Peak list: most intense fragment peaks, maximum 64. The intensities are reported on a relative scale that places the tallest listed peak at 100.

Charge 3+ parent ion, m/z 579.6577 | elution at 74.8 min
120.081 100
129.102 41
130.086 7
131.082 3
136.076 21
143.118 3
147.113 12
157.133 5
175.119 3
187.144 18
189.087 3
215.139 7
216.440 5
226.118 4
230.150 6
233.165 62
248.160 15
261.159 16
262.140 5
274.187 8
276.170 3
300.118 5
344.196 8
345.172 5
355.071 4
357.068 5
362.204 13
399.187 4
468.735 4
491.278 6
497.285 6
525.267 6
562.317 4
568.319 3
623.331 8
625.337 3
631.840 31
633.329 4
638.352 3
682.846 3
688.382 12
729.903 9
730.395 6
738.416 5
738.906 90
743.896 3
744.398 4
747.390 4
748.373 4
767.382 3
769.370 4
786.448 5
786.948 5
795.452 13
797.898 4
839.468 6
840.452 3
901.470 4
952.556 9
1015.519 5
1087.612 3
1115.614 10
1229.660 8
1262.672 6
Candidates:
* FLTIPRLEELYNTK | very high, 99%
Modified residues: none | Formula: C81H129N19O23 | Monoisotopic mass: 1735.9509 Da | Matched intensity: 76% | Bond coverage: 9 of 13
Interpreted peaks:
m/z 147.113: y1
m/z 248.160: y2
m/z 525.267: y4
m/z 638.352: y5
m/z 1262.672: y10
m/z 631.840: y10²⁺
m/z 738.906: y12²⁺
m/z 795.452: y13²⁺
m/z 261.159: b2
m/z 362.204: b3
m/z 688.382: b11²⁺
m/z 129.102: y1-H2O
m/z 130.086: y1-NH3
m/z 230.150: y2-H2O
m/z 623.331: y10-NH3²⁺
m/z 729.903: y12-H2O²⁺
m/z 730.395: y12-NH3²⁺
m/z 786.448: y13-H2O²⁺
m/z 344.196: b3-H2O
m/z 952.556: b8-H2O
m/z 233.165: a2
m/z 187.144: LT-CO internal
m/z 215.139: LT internal
m/z 738.416: PRLEEL internal
m/z 120.081: F immonium
m/z 136.076: Y immonium
m/z 786.948: y13-H2O²⁺+i

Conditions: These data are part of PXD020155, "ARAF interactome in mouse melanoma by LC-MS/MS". In terms of species, the sample is from Mus musculus. The sample: strain: NRAS-mutated mouse melanoma cells; material: cultured melanoma cells; medium: HAM F-12 with 10% fetal bovine serum; extract: anti-ARAF immunoprecipitation, on-bead tryptic digest. The digestion used trypsin. MS2 spectra: HCD, acquired on Q Exactive HF-X.